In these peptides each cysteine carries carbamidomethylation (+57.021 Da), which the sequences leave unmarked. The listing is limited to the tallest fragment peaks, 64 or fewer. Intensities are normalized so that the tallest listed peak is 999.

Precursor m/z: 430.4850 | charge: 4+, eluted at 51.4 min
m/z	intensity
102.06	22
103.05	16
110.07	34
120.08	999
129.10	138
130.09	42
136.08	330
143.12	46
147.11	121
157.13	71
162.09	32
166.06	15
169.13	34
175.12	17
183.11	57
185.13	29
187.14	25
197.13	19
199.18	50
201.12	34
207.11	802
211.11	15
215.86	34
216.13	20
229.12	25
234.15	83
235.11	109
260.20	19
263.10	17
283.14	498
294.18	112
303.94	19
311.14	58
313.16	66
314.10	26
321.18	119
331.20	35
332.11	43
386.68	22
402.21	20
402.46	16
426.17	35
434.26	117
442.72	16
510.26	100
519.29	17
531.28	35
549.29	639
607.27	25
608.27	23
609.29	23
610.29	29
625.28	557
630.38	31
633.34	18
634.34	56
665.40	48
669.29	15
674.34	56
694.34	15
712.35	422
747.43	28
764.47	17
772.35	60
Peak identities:
110.07,Imm-H
102.06,Imm-E
402.21,y13⁴⁺
175.12,y1
402.46,y13⁴⁺ iso1
442.72,y7²⁺
First choice: IHTLELKLEESHNR
Confidence in the match: 45%

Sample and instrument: The origin of the sample is Mus musculus. Conditions of this sample: genotype: wild type; health: healthy. Enzyme used for proteolysis: trypsin. MS instrument: Q Exactive HF-X | fragmentation: HCD.